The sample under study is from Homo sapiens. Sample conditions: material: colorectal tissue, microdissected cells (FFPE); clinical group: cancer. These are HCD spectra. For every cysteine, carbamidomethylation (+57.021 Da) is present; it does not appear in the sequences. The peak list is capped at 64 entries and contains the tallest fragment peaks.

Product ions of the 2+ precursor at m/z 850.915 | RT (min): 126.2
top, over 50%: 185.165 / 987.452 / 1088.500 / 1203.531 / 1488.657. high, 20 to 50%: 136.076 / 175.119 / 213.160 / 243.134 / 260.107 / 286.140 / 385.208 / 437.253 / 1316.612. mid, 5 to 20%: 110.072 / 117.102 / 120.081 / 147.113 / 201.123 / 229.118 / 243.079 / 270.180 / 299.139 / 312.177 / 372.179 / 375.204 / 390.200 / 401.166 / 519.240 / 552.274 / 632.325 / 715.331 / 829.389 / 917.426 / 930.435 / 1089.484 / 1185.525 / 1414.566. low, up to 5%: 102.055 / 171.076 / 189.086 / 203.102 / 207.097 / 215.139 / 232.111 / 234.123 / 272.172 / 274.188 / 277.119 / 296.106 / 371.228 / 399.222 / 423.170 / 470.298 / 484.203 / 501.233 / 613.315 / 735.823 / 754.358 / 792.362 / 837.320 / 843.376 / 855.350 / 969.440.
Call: VIGDLDTGTNYDYVR, 0.99
Mods: none
Monoisotopic mass: 1699.8053 Da
Intensity explained: 71%
Bond coverage: 13 of 14
From protein: Gigaxonin (GAN, Q9H2C0)
Organism: Homo sapiens
Neutral mass: 1699.815 Da
Explained peaks: 185.17 (a(2)); 1203.53 (y(10)); 987.45 (y(8)); 1088.50 (y(9)); 1488.66 (y(13)); 213.16 (b(2)); 136.08 (imm(Y)); 286.14 (int(IGD)); 385.21 (b(4)); 1316.61 (y(11)); 175.12 (y(1)); 437.25 (y(3)); 930.44 (y(7)); 829.39 (y(6)); 715.33 (y(5)); 270.18 (b(3)); 552.27 (y(4)); 401.17 (int(GDLD)); 201.12 (int(DL-CO)); 229.12 (int(DL)); 1185.53 (y(10)-H2O); 969.44 (b(10)-NH3); 613.32 (b(6)); 399.22 (int(IGDL)); 735.82 (y(13)-H2O 2+); 792.36 (y(14)-H2O 2+); 274.19 (y(2))